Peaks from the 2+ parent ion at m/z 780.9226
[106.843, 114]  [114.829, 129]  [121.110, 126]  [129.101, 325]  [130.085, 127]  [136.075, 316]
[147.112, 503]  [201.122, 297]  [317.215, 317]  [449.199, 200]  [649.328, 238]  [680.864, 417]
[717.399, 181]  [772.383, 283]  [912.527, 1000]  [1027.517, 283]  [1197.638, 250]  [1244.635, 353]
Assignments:
147.112  y_1
317.215  y_3
912.527  y_8
1197.638  y_11
680.864  y_12^2
201.122  b_2
649.328  b_6
1244.635  b_11
129.101  y_1-H2O
130.085  y_1-NH3
449.199  int YGLD
136.075  Imm-Y
Suggested sequence: LSYGLDPNRIDAVK
Confidence in the match: good
Not ruled out: none
Intensity explained: 80% | Cleavages seen: 5 of 13 | Residues whose order the peaks leave open: L1-S2, G4-D6, P7-D11, A12-V13

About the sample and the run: Conditions of this sample: organism: Saccharomyces cerevisiae. Digestion protease: trypsin. Peptide fragmentation: HCD.